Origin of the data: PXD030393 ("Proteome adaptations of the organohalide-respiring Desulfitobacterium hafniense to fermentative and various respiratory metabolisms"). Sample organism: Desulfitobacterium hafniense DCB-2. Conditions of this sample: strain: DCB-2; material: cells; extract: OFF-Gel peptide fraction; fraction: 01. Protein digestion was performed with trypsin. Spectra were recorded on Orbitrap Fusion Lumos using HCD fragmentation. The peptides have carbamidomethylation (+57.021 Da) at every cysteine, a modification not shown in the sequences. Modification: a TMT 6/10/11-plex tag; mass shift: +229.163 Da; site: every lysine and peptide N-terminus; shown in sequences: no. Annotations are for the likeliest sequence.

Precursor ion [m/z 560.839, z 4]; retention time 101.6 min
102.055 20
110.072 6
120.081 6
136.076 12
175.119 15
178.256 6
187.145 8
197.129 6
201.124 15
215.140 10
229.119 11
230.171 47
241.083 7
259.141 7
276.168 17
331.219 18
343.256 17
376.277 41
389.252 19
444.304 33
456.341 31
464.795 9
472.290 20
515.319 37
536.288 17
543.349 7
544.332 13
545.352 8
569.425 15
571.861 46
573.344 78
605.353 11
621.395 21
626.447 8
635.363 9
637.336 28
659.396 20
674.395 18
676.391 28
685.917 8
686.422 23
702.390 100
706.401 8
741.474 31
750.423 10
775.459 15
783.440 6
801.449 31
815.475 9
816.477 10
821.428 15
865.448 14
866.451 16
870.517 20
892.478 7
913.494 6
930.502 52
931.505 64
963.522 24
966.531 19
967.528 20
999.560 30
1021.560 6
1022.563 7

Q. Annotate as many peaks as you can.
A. 102.055 immonium E, 230.171 cleaved tag, 343.256 b1, 376.277 y1, 456.341 b2, 464.795 y6^2, 515.319 y7^2, 544.332 y3-H2O, 569.425 b3, 571.861 y8^2, 621.395 y9^2, 626.447 b4, 659.396 y4, 685.917 y10^2, 741.474 b5, 870.517 b6, 999.560 b7

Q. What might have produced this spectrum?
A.
1. LIIGDEEVLTIRPADK	0.99
Likely co-fragmented peptide: TLEELDLTM(+15.99)LTR (3+, m/z 560.64): 175.119 y1, 276.168 y2, 389.252 y3, 444.304 b2, 536.288 y4, 573.344 b3, 637.336 y5, 702.390 b4, 750.423 y6, 815.475 b5, 865.448 y7, 930.502 b6